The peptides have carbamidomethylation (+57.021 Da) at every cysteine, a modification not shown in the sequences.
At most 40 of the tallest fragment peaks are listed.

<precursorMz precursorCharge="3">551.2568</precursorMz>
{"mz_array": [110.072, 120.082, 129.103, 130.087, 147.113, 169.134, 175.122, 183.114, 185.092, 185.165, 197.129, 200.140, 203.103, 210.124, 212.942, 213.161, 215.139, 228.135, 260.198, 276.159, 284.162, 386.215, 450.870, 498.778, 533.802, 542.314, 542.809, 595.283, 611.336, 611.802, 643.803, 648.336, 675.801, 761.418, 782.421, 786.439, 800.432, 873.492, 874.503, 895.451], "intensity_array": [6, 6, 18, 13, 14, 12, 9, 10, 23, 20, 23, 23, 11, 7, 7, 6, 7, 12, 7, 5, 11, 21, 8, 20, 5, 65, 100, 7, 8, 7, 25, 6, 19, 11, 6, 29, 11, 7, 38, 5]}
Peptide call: TTVPVQM[Oxidation]M[Oxidation]HQYER
How sure: 0.90
Alternative assignments: -
PTMs: oxidation on M7 and oxidation on M8
Chemical formula: C69H110N20O23S2
Theoretical neutral mass: 1650.7494 Da
Explained intensity: 19%
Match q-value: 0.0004
Measured neutral mass: 1650.749 Da
Fragment annotation: y10-CH4SO(2+) at 643.803; b2-H2O at 185.092; y10(2+) at 675.801; b2 at 203.103; b3-H2O at 284.162; y1 at 175.122; y10(3+) at 450.870; y4 at 595.283; Imm-H at 110.072

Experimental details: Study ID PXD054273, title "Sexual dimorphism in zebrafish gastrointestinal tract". Sample origin: Danio rerio. Sample conditions: material: gastrointestinal tract. Proteins were digested with trypsin. Tandem mass spectra were obtained on Q Exactive HF by means of HCD fragmentation.